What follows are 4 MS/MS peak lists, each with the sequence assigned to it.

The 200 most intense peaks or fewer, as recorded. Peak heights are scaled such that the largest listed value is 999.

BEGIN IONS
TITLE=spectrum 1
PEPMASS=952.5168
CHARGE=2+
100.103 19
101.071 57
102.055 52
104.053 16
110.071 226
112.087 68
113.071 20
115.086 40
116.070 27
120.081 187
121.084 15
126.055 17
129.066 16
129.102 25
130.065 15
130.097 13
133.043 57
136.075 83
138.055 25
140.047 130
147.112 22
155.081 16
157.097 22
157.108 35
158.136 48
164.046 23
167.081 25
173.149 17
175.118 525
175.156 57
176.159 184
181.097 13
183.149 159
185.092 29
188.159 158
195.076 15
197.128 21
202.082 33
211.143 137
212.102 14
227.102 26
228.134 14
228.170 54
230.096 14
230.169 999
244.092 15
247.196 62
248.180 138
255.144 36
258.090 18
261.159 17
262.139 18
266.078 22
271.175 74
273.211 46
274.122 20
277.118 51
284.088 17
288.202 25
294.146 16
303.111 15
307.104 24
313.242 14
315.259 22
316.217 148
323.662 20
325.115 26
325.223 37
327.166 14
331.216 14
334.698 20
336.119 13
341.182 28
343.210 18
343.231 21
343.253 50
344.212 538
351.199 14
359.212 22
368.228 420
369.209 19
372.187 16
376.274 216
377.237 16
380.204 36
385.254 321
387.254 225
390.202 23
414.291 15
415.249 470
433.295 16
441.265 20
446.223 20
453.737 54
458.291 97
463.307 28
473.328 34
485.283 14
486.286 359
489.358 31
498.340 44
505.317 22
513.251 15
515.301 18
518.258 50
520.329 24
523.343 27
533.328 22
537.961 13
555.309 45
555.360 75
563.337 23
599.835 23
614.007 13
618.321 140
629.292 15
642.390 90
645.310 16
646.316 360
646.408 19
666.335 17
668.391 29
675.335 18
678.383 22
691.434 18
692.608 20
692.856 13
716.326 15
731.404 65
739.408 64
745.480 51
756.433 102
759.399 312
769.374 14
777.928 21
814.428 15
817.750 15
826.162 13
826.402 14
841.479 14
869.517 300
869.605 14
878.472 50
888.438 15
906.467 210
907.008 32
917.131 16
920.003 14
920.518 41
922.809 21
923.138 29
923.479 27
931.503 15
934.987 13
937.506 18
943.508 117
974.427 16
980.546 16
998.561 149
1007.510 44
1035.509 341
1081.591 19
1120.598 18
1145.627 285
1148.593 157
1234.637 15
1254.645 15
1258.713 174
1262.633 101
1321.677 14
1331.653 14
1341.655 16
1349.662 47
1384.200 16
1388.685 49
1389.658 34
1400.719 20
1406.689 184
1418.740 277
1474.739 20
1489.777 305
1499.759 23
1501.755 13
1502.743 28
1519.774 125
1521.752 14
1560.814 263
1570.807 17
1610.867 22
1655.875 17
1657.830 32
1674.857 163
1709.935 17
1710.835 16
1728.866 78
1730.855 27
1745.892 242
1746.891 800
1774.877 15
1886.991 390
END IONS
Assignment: (+229.16)-NAAC(+57.02)LFELNSGIPLR (confident, 99%)
Fragment annotation:
* 102.06 = immonium E
* 112.09 = immonium R-NH3
* 120.08 = immonium F
* 121.08 = immonium F iso1
* 133.04 = immonium C(cam)
* 157.11 = y1-H2O
* 175.12 = y1
* 183.15 = int. IP-CO
* 202.08 = int. NS
* 211.14 = int. IP
* 228.13 = int. LN
* 230.17 = whole tag
* 261.16 = int. LF
* 271.18 = y2-NH3
* 274.12 = int. C(+57.02)L
* 277.12 = int. FE
* 288.20 = y2
* 303.11 = int. AAC(+57.02)
* 316.22 = a1
* 344.21 = b1
* 368.23 = y3-NH3
* 372.19 = int. LNSG
* 385.25 = y3
* 387.25 = a2
* 390.20 = int. LFE
* 415.25 = b2
* 458.29 = a3
* 486.29 = b3
* 498.34 = y4
* 555.36 = y5
* 618.32 = a4
* 629.29 = b4-NH3
* 642.39 = y6
* 646.32 = b4
* 731.40 = a5
* 739.41 = y7-NH3
* 756.43 = y7
* 759.40 = b5
* 869.52 = y8
* 878.47 = a6
* 906.47 = b6
* 943.51 = precursor-H2O^2
* 980.55 = y9-H2O
* 998.56 = y9
* 1007.51 = a7
* 1035.51 = b7
* 1120.60 = a8
* 1145.63 = y10
* 1148.59 = b8
* 1234.64 = a9
* 1258.71 = y11
* 1262.63 = b9
* 1321.68 = a10
* 1331.65 = b10-H2O
* 1349.66 = b10
* 1388.69 = b11-H2O
* 1389.66 = b11-NH3
* 1400.72 = y12-H2O
* 1406.69 = b11
* 1418.74 = y12
* 1489.78 = y13
* 1501.76 = b12-H2O
* 1502.74 = b12-NH3
* 1519.77 = b12
* 1560.81 = y14

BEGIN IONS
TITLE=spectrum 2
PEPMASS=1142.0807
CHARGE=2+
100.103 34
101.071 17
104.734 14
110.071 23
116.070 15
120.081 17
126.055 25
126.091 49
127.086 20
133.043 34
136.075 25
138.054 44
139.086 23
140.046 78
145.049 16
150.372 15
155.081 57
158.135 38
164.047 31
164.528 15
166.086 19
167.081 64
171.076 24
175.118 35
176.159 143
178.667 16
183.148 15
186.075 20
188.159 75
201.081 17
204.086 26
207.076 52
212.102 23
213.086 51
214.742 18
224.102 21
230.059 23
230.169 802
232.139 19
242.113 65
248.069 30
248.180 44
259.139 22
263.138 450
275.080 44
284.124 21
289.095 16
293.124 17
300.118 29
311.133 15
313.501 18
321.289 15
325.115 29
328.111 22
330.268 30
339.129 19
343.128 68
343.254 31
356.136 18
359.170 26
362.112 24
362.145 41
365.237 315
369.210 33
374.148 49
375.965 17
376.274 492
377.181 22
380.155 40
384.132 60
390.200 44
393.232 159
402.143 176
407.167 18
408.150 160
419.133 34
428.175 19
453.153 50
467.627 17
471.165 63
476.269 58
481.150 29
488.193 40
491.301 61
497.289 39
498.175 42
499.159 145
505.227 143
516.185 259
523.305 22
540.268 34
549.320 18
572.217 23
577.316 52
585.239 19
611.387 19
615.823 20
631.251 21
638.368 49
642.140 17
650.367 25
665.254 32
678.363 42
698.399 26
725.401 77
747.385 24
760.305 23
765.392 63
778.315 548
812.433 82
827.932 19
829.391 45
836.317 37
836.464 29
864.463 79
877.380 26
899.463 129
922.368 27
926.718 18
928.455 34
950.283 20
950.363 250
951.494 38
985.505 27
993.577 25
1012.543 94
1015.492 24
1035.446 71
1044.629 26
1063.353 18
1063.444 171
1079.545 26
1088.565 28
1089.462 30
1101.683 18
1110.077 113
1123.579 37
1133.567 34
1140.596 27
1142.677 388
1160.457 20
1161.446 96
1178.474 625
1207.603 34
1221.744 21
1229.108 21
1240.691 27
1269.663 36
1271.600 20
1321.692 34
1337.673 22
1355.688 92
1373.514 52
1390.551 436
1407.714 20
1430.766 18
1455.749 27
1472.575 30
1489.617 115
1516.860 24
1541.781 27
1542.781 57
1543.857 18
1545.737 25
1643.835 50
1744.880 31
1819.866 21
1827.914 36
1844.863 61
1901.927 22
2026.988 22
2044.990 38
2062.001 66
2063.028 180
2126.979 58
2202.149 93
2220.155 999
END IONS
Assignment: (+229.16)-YM(+15.99)TTSVSQQLSSSFDK(+229.16) (confident, 99%)
Fragment annotation:
* 101.07 = immonium Q
* 120.08 = immonium F
* 136.08 = immonium Y
* 230.17 = whole tag
* 365.24 = a1
* 376.27 = y1
* 393.23 = b1
* 476.27 = b2-CH4SO
* 491.30 = y2
* 540.27 = b2
* 577.32 = b3-CH4SO
* 638.37 = y3
* 678.36 = b4-CH4SO
* 725.40 = y4
* 765.39 = b5-CH4SO
* 812.43 = y5
* 829.39 = b5
* 864.46 = b6-CH4SO
* 899.46 = y6
* 928.46 = b6
* 951.49 = b7-CH4SO
* 1012.54 = y7
* 1015.49 = b7
* 1110.08 = precursor-CH4SO^2
* 1123.58 = y8-NH3
* 1133.57 = precursor-NH3^2
* 1207.60 = b9-CH4SO
* 1271.60 = b9
* 1337.67 = y10-H2O
* 1355.69 = y10
* 1541.78 = y12

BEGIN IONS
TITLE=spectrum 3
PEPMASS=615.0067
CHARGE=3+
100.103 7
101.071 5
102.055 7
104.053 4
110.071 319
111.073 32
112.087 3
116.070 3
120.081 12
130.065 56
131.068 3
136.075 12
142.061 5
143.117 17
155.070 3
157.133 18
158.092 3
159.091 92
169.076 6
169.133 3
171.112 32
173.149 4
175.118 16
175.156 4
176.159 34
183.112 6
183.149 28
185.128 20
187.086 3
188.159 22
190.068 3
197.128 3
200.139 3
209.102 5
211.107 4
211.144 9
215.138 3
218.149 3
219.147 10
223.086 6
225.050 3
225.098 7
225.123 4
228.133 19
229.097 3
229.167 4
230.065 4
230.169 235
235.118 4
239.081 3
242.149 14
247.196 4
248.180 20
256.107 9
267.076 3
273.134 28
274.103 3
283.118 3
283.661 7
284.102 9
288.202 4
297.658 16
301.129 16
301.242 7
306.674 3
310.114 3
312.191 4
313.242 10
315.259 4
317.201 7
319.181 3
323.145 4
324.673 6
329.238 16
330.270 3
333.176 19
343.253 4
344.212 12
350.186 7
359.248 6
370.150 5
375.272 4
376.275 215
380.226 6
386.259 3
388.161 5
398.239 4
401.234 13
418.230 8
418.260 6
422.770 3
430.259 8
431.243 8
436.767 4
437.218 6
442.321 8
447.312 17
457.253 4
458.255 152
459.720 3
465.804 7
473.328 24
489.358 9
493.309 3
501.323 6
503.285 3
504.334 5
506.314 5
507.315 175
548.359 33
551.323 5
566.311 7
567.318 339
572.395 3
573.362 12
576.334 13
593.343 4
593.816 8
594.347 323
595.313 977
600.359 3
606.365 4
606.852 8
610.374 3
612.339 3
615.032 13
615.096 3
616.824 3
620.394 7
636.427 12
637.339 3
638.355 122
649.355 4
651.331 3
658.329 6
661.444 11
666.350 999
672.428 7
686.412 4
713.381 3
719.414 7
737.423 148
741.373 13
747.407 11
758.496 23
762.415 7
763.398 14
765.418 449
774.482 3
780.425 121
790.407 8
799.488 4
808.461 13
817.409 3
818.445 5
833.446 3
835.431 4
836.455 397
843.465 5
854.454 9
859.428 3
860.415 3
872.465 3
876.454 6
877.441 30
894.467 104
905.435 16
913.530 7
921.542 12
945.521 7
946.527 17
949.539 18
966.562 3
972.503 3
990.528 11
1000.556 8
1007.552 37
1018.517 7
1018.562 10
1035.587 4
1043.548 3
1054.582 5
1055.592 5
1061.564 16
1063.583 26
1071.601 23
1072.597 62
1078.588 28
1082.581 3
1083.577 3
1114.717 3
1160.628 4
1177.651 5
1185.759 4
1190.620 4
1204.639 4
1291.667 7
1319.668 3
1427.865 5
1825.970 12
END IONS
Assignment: (+229.16)-NGGHAVALNWSMK(+229.16) (confident, 99%)
Fragment annotation:
* 104.05 = immonium M
* 110.07 = immonium H
* 111.07 = immonium H iso1
* 143.12 = int. AV-CO
* 157.13 = int. AL-CO
* 159.09 = immonium W
* 171.11 = int. AV
* 185.13 = int. AL
* 200.14 = int. LN-CO
* 209.10 = int. HA
* 228.13 = int. LN
* 230.17 = whole tag
* 242.15 = int. AVA
* 273.13 = int. NW-CO
* 301.13 = int. NW
* 323.15 = int. GGHA
* 324.67 = b5-H2O^2
* 344.21 = b1
* 359.25 = y1-NH3
* 370.15 = int. NWS-H2O
* 376.28 = y1
* 388.16 = int. NWS
* 398.24 = int. VALN
* 401.23 = b2
* 430.26 = a3
* 458.26 = b3
* 507.32 = y2
* 567.32 = a4
* 576.33 = y3-H2O
* 594.35 = y3
* 595.31 = b4
* 616.82 = b10-NH3^2
* 638.36 = a5
* 666.35 = b5
* 713.38 = y11-NH3^2
* 737.42 = a6
* 747.41 = b6-H2O
* 762.42 = y4-H2O
* 763.40 = y4-NH3
* 765.42 = b6
* 780.43 = y4
* 808.46 = a7
* 818.45 = b7-H2O
* 836.46 = b7
* 876.45 = y5-H2O
* 877.44 = y5-NH3
* 894.47 = y5
* 921.54 = a8
* 949.54 = b8
* 990.53 = y6-NH3
* 1007.55 = y6
* 1035.59 = a9
* 1061.56 = y7-NH3
* 1063.58 = b9
* 1078.59 = y7
* 1160.63 = y8-NH3
* 1177.65 = y8
* 1319.67 = b11-NH3

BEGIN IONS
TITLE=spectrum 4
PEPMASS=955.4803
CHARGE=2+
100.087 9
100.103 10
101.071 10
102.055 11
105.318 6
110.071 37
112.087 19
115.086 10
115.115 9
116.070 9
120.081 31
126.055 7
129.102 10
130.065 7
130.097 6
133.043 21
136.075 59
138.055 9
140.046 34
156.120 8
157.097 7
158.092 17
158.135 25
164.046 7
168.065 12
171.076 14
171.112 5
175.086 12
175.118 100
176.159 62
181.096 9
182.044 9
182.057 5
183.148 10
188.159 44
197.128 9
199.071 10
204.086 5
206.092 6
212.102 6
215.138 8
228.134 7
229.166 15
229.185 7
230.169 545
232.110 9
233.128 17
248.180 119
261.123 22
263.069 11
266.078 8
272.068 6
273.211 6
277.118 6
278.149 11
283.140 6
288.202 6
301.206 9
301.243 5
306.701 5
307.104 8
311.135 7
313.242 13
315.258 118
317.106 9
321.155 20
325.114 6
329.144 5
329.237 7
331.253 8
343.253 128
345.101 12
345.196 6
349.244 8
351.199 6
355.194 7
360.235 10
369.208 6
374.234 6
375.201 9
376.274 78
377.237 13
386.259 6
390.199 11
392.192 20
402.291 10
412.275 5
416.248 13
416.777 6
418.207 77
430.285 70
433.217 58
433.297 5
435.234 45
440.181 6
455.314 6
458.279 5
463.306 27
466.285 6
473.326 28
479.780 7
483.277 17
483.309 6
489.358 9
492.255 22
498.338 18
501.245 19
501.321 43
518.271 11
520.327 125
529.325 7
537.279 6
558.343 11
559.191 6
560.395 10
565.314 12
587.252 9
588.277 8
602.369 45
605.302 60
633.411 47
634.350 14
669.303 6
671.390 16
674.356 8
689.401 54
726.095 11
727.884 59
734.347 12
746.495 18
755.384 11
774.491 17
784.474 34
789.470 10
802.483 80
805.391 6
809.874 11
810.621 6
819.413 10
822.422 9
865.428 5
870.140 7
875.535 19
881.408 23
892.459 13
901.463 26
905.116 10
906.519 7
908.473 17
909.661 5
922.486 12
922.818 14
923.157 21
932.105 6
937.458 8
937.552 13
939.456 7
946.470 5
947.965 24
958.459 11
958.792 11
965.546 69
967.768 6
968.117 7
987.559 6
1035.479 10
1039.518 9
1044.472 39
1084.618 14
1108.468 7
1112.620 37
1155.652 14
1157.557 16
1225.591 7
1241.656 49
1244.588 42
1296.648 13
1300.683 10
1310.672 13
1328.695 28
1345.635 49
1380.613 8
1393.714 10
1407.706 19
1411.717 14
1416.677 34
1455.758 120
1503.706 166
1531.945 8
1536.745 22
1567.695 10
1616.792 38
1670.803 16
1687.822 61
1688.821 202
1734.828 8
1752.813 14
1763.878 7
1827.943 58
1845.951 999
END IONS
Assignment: (+229.16)-ISATSIYFESM(+15.99)PYR (confident, 99%)
Fragment annotation:
* 102.06 = immonium E
* 112.09 = immonium R-NH3
* 120.08 = immonium F
* 136.08 = immonium Y
* 158.09 = y1-NH3
* 175.12 = y1
* 230.17 = whole tag
* 315.26 = a1
* 321.16 = y2-NH3
* 343.25 = b1
* 402.29 = a2
* 412.28 = b2-H2O
* 418.21 = y3-NH3
* 430.29 = b2
* 435.23 = y3
* 440.18 = int. YFE
* 473.33 = a3
* 483.31 = b3-H2O
* 501.32 = b3
* 518.27 = y4-CH4SO
* 602.37 = b4
* 605.30 = y5-CH4SO
* 669.30 = y5
* 671.39 = b5-H2O
* 689.40 = b5
* 734.35 = y6-CH4SO
* 774.49 = a6
* 784.47 = b6-H2O
* 802.48 = b6
* 881.41 = y7-CH4SO
* 937.55 = a7
* 946.47 = precursor-H2O^2
* 965.55 = b7
* 1044.47 = y8-CH4SO
* 1084.62 = a8
* 1108.47 = y8
* 1112.62 = b8
* 1157.56 = y9-CH4SO
* 1241.66 = b9
* 1244.59 = y10-CH4SO
* 1310.67 = b10-H2O
* 1328.70 = b10
* 1345.64 = y11-CH4SO
* 1411.72 = b11-CH4SO
* 1416.68 = y12-CH4SO
* 1503.71 = y13-CH4SO
* 1567.70 = y13

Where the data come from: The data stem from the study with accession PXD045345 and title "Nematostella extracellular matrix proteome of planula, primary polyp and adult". Origin (species): Nematostella vectensis. The digest was prepared with trypsin. Acquisition instrument: Q Exactive.